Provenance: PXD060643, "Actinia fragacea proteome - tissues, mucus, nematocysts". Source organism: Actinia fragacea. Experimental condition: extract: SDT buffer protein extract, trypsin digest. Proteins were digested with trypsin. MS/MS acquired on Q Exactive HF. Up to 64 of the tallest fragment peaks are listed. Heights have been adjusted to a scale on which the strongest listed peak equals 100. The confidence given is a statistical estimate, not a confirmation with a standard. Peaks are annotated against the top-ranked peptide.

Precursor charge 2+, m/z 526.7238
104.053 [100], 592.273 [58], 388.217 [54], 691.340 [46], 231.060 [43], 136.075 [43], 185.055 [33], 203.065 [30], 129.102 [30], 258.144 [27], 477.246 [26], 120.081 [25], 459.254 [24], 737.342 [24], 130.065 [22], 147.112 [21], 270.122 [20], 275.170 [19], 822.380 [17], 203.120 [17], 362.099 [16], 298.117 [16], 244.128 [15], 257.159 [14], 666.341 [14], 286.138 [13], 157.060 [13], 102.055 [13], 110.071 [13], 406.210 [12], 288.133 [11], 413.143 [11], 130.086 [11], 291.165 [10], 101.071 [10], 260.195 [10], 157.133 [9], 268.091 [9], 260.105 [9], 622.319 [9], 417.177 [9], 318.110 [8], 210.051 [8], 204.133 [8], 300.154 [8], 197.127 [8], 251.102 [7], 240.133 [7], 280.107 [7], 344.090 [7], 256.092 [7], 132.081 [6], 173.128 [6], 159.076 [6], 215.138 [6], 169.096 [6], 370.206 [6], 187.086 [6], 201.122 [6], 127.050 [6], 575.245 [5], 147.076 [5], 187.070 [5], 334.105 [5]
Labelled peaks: 147.112 is y1; 275.170 is y2; 406.210 is y3; 477.246 is y4; 592.273 is y5; 691.340 is y6; 822.380 is y7; 231.060 is b2; 362.099 is b3; 129.102 is y1-18; 130.086 is y1-17; 257.159 is y2-18; 258.144 is y2-17; 575.245 is y5-17; 344.090 is b3-18; 203.065 is a2; 334.105 is a3; 159.076 is internal DA-28; 187.070 is internal DA; 260.105 is internal MQ; 286.138 is internal VDA; 318.110 is internal DAM; 417.177 is internal MVDA; 101.071 is imm(Q); 104.053 is imm(M)
Peptide call: DDMVDAMQK
Estimated probability: 0.99
Formula: C41H69N11O17S2
Precursor mass error: +1.5 ppm
Matched intensity: 51%
Cleavages seen: 7 of 8
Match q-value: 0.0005